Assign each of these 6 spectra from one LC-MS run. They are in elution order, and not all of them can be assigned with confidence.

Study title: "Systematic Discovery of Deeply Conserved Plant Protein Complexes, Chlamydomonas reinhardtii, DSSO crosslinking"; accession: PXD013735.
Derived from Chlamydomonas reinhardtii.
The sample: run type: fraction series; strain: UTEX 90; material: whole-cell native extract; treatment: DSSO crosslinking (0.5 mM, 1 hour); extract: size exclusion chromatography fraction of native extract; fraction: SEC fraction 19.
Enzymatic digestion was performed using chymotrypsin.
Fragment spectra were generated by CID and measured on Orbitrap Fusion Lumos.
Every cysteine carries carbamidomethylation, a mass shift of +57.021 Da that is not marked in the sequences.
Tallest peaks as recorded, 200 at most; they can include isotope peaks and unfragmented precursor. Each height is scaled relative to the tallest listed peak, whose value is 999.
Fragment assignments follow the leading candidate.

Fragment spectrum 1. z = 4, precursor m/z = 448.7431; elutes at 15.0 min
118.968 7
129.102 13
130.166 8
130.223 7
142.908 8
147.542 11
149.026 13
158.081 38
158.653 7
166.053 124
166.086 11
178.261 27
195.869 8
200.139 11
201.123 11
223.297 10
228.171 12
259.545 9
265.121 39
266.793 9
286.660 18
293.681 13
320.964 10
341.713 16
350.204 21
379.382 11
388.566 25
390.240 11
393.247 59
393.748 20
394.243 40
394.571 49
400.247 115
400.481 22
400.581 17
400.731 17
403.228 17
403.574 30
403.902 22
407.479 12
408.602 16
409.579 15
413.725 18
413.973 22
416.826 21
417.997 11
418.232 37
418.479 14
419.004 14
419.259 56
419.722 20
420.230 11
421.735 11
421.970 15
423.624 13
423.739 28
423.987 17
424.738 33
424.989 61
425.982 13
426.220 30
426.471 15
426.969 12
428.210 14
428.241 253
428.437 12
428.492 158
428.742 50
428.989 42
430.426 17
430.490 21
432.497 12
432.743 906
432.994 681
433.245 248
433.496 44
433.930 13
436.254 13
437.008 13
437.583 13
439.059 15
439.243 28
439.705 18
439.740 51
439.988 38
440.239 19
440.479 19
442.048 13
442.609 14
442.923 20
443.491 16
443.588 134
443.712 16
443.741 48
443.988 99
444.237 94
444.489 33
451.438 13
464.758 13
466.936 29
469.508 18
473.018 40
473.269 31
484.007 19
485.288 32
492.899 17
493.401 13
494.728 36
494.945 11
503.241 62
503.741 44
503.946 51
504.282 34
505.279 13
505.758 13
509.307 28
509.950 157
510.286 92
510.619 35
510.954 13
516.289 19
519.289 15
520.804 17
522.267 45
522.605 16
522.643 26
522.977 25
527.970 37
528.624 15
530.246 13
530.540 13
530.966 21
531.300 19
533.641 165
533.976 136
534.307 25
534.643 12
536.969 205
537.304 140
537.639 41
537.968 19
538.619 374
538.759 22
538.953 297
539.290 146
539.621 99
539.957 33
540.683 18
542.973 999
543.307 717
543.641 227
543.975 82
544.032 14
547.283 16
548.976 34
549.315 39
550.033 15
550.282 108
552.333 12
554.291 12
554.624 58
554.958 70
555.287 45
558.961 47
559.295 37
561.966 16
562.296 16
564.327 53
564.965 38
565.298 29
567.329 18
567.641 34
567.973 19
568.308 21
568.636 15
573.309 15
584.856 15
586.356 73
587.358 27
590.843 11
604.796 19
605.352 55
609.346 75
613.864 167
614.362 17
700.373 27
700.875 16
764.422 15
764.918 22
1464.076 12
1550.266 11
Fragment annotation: 166.05: y1, 201.12: y2-CH4SO, 228.17: b2, 265.12: y2, 350.20: b6²⁺, 390.24: b11³⁺, 432.74: p-CH4SO⁴⁺, 432.99: p-CH4SO⁴⁺ isotope, 433.25: p-CH4SO⁴⁺ 2nd isotope, 433.50: p-CH4SO⁴⁺ 3rd isotope, 444.24: p-H2O⁴⁺, 444.49: p-H2O⁴⁺ isotope, 466.94: b13³⁺, 485.29: b9²⁺, 509.95: b14³⁺, 510.29: b14³⁺ isotope, 510.62: b14³⁺ 2nd isotope, 510.95: b14³⁺ 3rd isotope, 520.80: b10²⁺, 522.27: y14³⁺, 522.61: y14³⁺ isotope, 542.97: b15³⁺, 543.31: b15³⁺ isotope, 543.64: b15³⁺ 2nd isotope, 543.98: b15³⁺ 3rd isotope, 547.28: y10²⁺, 564.97: y15³⁺, 565.30: y15³⁺ isotope, 584.86: b11²⁺, 604.80: y11²⁺, 764.42: b14²⁺, 764.92: b14²⁺ isotope
Top candidate: VKKVEDAAKAKTEEVM(+15.99) (confident)
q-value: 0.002; Taxon: Chlamydomonas reinhardtii; Peptide ends: one end was not made by the enzyme

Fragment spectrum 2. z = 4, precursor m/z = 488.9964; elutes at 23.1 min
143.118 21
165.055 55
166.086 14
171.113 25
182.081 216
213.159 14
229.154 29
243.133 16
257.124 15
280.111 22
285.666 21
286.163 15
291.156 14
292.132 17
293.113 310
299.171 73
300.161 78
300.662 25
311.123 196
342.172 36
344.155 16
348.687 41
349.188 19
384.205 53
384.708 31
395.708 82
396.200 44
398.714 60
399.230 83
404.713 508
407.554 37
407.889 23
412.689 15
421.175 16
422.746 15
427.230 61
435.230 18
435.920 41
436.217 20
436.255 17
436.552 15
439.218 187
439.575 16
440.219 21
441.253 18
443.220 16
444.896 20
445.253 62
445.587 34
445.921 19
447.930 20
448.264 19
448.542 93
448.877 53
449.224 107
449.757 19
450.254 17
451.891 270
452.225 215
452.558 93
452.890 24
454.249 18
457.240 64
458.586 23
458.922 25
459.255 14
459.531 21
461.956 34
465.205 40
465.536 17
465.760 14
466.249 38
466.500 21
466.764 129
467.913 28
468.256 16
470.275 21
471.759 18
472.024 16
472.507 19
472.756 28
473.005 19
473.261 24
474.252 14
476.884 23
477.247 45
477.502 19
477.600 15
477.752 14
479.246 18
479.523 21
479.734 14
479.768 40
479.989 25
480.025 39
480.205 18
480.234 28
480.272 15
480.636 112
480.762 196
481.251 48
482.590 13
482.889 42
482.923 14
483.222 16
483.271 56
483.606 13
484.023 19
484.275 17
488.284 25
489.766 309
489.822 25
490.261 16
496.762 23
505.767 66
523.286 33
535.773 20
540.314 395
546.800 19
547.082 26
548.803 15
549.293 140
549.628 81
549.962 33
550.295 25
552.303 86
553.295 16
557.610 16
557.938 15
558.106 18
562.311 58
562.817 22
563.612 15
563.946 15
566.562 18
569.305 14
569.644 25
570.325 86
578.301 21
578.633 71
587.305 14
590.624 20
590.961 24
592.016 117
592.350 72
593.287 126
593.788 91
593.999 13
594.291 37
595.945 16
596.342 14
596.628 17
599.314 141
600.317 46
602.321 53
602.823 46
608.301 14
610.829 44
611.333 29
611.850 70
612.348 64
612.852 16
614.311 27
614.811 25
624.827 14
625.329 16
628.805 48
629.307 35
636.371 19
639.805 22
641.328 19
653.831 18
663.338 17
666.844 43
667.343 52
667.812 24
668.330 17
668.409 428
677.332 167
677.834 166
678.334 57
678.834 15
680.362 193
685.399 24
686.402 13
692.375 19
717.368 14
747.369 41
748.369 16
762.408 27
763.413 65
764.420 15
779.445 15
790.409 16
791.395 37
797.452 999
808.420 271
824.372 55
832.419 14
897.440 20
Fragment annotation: 182.08: y1, 291.16: b5-H2O²⁺, 300.16: b5²⁺, 300.66: b5²⁺ isotope, 348.69: b6²⁺, 349.19: b6²⁺ isotope, 384.21: b7²⁺, 384.71: b7²⁺ isotope, 451.89: y11³⁺, 452.23: y11³⁺ isotope, 452.56: y11³⁺ 2nd isotope, 452.89: y11³⁺ 3rd isotope, 470.28: b4, 535.77: y8²⁺, 593.29: y9²⁺, 593.79: y9²⁺ isotope, 594.29: y9²⁺ 2nd isotope, 599.31: b5, 600.32: b5 isotope, 628.81: b11²⁺, 629.31: b11²⁺ isotope, 668.33: y11-H2O²⁺, 677.33: y11²⁺, 677.83: y11²⁺ isotope, 678.33: y11²⁺ 2nd isotope, 678.83: y11²⁺ 3rd isotope
Top candidate: LRAEEPADNIM(+15.99)RTRTY at M+1 (fairly confident)
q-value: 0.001; Taxon: Chlamydomonas reinhardtii

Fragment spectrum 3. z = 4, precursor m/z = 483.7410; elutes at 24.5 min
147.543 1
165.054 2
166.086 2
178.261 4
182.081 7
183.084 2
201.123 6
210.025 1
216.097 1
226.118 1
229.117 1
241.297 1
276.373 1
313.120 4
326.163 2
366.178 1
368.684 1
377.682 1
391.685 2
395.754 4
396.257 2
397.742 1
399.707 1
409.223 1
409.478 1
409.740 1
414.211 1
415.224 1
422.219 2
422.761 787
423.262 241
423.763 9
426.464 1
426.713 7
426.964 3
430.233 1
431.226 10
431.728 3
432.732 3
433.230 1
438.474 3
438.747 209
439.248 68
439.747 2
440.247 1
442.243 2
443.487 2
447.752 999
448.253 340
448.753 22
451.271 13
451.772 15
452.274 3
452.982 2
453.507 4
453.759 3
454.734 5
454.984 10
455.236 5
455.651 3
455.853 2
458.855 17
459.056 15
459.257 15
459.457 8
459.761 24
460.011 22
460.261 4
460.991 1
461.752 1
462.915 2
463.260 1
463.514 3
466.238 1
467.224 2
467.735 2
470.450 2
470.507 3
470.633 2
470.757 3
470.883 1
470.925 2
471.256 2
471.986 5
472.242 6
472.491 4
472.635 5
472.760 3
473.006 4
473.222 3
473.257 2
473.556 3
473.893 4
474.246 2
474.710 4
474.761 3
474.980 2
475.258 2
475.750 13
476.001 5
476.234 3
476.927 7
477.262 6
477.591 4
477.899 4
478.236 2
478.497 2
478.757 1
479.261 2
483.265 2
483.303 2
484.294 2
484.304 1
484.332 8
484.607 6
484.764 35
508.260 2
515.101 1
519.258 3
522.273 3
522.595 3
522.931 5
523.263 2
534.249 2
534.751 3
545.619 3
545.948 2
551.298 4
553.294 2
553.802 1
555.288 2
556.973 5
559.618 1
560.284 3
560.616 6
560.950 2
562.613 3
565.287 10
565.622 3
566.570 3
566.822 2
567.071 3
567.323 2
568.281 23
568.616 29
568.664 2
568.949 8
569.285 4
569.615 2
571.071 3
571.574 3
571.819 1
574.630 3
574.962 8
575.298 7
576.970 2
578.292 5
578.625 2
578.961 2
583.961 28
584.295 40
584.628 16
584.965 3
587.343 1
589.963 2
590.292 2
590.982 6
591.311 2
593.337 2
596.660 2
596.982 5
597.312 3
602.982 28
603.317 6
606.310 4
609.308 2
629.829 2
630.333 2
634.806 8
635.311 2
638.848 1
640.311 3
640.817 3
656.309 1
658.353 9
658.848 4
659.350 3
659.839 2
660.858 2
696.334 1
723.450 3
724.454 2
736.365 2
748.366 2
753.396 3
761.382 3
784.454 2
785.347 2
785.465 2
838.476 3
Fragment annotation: nothing assigned
Top candidate: no reliable match

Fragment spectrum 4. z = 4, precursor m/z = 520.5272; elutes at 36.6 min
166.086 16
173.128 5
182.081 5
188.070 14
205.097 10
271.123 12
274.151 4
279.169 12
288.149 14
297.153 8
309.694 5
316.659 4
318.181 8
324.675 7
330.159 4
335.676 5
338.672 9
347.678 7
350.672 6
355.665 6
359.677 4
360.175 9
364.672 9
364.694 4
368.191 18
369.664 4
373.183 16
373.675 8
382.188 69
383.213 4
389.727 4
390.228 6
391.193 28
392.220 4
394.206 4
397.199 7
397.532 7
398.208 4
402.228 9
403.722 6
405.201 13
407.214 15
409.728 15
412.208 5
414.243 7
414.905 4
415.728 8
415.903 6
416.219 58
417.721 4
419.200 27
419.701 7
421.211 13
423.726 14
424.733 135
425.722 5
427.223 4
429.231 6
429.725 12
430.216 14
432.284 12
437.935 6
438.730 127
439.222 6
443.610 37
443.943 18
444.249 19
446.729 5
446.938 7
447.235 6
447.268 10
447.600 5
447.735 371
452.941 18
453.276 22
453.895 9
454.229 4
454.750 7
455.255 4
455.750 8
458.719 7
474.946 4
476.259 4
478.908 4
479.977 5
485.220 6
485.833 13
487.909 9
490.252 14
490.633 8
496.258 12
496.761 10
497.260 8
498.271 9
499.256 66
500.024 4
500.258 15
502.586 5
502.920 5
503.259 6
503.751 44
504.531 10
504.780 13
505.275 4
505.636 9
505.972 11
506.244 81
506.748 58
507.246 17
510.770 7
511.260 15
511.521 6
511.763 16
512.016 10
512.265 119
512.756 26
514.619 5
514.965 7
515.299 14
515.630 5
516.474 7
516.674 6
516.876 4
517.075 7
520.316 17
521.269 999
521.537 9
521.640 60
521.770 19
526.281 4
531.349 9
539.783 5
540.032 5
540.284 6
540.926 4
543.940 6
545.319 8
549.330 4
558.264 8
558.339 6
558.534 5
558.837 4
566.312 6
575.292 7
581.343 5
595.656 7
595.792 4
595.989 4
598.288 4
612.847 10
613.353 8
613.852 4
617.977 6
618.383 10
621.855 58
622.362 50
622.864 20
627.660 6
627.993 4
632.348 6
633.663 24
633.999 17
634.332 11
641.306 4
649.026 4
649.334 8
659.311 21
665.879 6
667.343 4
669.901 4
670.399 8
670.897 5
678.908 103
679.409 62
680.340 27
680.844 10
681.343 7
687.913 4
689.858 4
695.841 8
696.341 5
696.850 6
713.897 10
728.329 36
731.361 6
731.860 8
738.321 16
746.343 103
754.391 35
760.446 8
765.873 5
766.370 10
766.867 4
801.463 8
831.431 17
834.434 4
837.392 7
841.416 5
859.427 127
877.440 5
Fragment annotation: 309.69: y6²⁺, 369.66: b6²⁺, 414.91: y12³⁺, 419.20: b7²⁺, 419.70: b7²⁺ isotope, 432.28: y4, 458.72: b8-H2O²⁺, 487.91: b13³⁺, 504.53: p-CH4SO⁴⁺, 504.78: p-CH4SO⁴⁺ isotope, 531.35: y5, 612.85: y12-H2O²⁺, 613.35: y12-H2O²⁺ isotope, 613.85: y12-H2O²⁺ 2nd isotope, 618.38: y6, 621.86: y12²⁺, 622.36: y12²⁺ isotope, 622.86: y12²⁺ 2nd isotope, 695.84: b12²⁺, 696.34: b12²⁺ isotope, 731.36: b13²⁺, 731.86: b13²⁺ isotope, 738.32: b6, 765.87: b14-H2O²⁺, 766.37: b14-NH3²⁺, 766.87: b14-NH3²⁺ isotope, 837.39: b7
Top candidate: M(+15.99)YRGDVVPKDVNASVATIK (fairly confident)
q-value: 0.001; Peptide ends: one end was not made by the enzyme

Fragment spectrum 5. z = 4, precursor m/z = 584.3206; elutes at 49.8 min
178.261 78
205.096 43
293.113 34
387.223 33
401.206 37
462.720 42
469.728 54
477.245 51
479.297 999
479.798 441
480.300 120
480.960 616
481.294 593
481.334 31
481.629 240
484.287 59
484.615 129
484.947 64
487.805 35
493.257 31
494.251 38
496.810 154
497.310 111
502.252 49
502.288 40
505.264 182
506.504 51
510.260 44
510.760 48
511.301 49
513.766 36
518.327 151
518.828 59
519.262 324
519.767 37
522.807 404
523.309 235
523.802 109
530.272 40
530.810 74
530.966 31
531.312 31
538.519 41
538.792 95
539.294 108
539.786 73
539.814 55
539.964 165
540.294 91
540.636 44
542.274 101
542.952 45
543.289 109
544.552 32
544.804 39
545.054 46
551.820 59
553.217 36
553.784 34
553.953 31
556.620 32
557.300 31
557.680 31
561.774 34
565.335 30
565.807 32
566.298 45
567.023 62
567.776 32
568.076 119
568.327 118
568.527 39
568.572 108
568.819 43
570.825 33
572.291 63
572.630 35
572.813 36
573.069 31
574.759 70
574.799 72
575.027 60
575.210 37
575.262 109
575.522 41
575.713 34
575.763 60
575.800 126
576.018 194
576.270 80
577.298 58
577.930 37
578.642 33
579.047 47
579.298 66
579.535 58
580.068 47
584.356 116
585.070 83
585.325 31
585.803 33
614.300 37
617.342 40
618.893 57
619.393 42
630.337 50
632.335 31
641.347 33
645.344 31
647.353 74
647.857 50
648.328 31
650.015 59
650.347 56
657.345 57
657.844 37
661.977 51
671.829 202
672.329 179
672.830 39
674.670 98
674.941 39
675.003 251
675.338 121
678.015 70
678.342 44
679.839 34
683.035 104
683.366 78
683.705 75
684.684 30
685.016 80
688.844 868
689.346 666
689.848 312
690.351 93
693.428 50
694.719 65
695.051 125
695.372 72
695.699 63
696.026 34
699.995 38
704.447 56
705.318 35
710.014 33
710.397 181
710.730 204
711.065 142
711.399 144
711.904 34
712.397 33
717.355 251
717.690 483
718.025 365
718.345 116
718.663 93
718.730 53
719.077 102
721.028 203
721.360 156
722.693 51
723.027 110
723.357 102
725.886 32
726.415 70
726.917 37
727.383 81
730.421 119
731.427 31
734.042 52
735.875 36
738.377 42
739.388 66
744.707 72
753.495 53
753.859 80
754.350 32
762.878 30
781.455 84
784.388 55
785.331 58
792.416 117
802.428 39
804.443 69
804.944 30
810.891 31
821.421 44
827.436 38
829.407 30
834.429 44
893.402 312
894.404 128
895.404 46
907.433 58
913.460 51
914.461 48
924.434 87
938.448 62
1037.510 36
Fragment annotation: 205.10: y1, 479.30: y8²⁺, 479.80: y8²⁺ isotope, 480.30: y8²⁺ 2nd isotope, 480.96: y12³⁺, 481.29: y12³⁺ isotope, 481.63: y12³⁺ 2nd isotope, 484.29: DVRL internal, 544.55: y19⁴⁺, 544.80: y19⁴⁺ isotope, 545.05: y19⁴⁺ 2nd isotope, 572.29: b6-H2O, 617.34: y5, 650.02: y17³⁺, 650.35: y17³⁺ isotope, 679.84: b13-H2O²⁺, 683.04: y18³⁺, 683.37: y18³⁺ isotope, 683.71: y18³⁺ 2nd isotope, 688.84: b13²⁺, 689.35: b13²⁺ isotope, 689.85: b13²⁺ 2nd isotope, 690.35: b13²⁺ 3rd isotope, 710.40: b20³⁺, 710.73: b20³⁺ isotope, 711.07: b20³⁺ 2nd isotope, 711.40: b20³⁺ 3rd isotope, 730.42: y6, 731.43: y6 isotope, 738.38: b14²⁺, 802.43: b15²⁺, 829.41: b9-CH4SO, 893.40: b9, 894.40: b9 isotope, 895.40: b9 2nd isotope
Top candidate: ASKVM(+15.99)GTSDVRLDVKLNKAVW at M+1 (fairly confident)
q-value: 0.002

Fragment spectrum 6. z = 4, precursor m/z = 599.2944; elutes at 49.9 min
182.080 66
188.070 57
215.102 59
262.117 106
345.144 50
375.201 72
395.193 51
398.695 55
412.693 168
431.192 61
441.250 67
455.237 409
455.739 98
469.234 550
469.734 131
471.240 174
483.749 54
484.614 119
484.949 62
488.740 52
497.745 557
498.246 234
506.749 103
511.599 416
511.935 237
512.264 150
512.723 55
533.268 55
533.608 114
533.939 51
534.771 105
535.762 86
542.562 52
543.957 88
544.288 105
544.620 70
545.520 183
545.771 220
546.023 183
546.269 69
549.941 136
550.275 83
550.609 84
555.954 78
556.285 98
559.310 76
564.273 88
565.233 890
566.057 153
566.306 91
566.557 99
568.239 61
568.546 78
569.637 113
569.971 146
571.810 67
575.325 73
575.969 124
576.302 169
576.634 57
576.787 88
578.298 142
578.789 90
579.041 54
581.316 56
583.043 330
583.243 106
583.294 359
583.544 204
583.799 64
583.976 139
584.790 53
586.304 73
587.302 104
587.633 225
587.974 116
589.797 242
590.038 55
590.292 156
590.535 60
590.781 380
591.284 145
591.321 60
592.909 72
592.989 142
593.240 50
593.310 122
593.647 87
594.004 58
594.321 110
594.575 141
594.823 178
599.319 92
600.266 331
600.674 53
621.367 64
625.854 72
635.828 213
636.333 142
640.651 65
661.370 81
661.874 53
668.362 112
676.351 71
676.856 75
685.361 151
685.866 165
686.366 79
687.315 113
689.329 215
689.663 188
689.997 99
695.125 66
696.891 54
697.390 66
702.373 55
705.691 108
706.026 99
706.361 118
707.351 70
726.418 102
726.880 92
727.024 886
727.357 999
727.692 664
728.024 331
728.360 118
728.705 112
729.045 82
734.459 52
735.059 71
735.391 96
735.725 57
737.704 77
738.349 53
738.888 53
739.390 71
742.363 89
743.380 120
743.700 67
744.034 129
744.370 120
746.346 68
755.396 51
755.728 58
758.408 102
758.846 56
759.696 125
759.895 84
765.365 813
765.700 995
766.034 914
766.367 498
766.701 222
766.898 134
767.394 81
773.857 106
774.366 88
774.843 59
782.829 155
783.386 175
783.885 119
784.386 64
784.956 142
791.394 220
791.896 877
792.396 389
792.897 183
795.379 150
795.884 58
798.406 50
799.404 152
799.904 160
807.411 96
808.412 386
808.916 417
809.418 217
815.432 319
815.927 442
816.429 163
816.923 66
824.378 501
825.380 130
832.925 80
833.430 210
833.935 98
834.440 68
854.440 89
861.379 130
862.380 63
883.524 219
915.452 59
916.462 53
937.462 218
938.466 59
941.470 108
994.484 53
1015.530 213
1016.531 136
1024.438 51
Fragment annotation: 215.10: b2, 431.19: b7²⁺, 511.60: y12³⁺, 511.94: y12³⁺ isotope, 512.26: y12³⁺ 2nd isotope, 512.72: b8²⁺, 545.52: y17⁴⁺, 545.77: y17⁴⁺ isotope, 546.02: y17⁴⁺ 2nd isotope, 546.27: y17⁴⁺ 3rd isotope, 549.94: y13³⁺, 550.28: y13³⁺ isotope, 550.61: y13³⁺ 2nd isotope, 583.04: p-CH4SO⁴⁺, 583.29: p-CH4SO⁴⁺ isotope, 583.54: p-CH4SO⁴⁺ 2nd isotope, 583.80: p-CH4SO⁴⁺ 3rd isotope, 635.83: y10²⁺, 636.33: y10²⁺ isotope, 676.86: y11-NH3²⁺, 685.36: y11²⁺, 685.87: y11²⁺ isotope, 686.37: y11²⁺ 2nd isotope, 689.33: y16³⁺, 689.66: y16³⁺ isotope, 690.00: y16³⁺ 2nd isotope, 727.02: y17³⁺, 727.36: y17³⁺ isotope, 727.69: y17³⁺ 2nd isotope, 728.02: y17³⁺ 3rd isotope, 746.35: b6, 765.37: y18³⁺, 765.70: y18³⁺ isotope, 766.03: y18³⁺ 2nd isotope, 766.37: y18³⁺ 3rd isotope, 766.90: y12²⁺, 767.39: y12²⁺ isotope, 861.38: b7, 862.38: b7 isotope, 1024.44: b8
Top candidate: VDLM(+15.99)RDDYVEKDRSRGIYF at M+1 (fairly confident)
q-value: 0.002; Taxon: Chlamydomonas reinhardtii